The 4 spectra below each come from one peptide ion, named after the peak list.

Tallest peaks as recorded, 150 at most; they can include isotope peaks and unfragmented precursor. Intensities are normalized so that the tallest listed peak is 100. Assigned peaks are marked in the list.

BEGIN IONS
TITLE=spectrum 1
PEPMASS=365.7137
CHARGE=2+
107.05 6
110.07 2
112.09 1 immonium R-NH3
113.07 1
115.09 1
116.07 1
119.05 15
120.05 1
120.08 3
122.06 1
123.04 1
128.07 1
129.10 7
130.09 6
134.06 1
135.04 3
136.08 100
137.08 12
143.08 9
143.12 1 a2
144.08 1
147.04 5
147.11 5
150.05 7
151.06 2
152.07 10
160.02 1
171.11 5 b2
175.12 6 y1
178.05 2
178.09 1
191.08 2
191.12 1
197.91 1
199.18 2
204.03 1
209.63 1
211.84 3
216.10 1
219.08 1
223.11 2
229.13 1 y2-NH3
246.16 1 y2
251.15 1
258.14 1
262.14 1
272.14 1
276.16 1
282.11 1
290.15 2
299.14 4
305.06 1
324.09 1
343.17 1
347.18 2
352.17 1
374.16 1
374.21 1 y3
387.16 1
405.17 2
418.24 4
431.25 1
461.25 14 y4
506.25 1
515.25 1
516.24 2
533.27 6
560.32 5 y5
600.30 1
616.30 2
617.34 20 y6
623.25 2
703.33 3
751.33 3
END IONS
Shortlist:
#1 LGVSQAR | 95%
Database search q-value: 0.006
Species: Bacillus subtilis
Order not fixed by the main ion series: none

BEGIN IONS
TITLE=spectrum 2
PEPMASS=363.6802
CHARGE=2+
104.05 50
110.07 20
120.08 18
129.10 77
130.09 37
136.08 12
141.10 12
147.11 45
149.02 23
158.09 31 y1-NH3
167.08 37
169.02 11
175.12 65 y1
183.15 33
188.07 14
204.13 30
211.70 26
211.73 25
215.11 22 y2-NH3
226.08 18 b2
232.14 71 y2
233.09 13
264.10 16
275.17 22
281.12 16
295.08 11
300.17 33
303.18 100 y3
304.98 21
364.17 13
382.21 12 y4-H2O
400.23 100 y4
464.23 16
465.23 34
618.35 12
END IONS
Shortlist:
#1 (-17.03)-QNTPAGR | 90%
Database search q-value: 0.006
Species: Bacillus subtilis
Order not fixed by the main ion series: Q1-N2

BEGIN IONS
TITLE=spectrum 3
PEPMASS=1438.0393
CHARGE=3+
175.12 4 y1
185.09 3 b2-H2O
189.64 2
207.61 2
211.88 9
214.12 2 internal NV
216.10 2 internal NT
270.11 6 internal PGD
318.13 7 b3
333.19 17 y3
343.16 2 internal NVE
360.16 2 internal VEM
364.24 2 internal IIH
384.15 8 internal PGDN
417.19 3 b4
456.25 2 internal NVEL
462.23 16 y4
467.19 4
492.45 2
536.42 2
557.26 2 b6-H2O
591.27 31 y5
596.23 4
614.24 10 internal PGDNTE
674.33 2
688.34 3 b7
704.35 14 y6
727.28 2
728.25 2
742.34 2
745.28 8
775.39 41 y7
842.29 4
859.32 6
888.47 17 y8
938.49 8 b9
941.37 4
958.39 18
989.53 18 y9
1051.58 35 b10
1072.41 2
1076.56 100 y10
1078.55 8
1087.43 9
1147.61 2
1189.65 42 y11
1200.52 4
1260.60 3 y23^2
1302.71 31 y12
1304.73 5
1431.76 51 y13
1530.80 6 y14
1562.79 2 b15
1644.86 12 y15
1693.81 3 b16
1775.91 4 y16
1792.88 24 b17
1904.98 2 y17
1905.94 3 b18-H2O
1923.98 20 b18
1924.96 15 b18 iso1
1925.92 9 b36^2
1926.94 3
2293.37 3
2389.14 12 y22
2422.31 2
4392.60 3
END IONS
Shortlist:
#1 TTDVTGIIHLPEGVEMVMPGDNTEMNVELISTIAIEEGTR | 99%
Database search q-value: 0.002
Species: Bacillus subtilis
Order not fixed by the main ion series: T1-D3, T5-I7, I8-H9, P11-E15, P19-T23, G38-T39

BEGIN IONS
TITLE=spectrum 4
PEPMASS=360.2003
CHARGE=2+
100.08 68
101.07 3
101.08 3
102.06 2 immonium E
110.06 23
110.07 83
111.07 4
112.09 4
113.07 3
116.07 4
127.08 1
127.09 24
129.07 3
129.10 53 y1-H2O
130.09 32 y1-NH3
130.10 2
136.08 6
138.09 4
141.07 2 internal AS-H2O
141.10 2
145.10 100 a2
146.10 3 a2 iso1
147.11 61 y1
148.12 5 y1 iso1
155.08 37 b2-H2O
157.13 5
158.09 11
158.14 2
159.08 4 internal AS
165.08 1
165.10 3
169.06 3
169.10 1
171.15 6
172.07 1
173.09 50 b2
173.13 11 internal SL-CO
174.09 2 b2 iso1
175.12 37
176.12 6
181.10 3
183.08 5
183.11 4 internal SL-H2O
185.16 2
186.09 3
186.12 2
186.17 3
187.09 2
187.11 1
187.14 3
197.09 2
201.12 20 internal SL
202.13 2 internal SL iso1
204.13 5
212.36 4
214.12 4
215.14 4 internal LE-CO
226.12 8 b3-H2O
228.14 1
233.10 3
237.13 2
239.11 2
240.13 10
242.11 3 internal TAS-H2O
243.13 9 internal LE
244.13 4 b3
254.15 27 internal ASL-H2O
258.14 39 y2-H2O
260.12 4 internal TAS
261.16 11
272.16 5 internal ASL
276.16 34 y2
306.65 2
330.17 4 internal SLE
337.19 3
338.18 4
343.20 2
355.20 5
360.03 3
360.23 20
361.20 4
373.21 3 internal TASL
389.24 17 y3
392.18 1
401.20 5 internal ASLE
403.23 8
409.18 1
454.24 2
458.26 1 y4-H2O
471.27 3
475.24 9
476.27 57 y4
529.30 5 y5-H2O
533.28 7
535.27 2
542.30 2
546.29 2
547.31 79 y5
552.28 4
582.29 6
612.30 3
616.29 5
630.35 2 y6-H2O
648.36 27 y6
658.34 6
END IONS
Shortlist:
#1 ATASLEK | 95%
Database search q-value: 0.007
Species: Bacillus subtilis
Order not fixed by the main ion series: none

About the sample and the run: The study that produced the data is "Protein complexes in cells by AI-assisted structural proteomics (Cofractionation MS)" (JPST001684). Sample origin: Bacillus subtilis subsp. subtilis str. 168. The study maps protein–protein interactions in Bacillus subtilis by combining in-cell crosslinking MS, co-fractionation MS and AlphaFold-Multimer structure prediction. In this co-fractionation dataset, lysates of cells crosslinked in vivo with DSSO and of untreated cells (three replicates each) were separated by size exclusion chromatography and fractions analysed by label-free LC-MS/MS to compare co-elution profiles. B. subtilis 168 cells crosslinked in cell with DSSO or untreated, lysed, native size-exclusion co-fractionation, trypsin digestion, C18 cleanup; label-free LC-MS/MS on Q Exactive HF with Ultimate 3000, 90 min gradient; MaxQuant peak lists. Digestion protease: trypsin.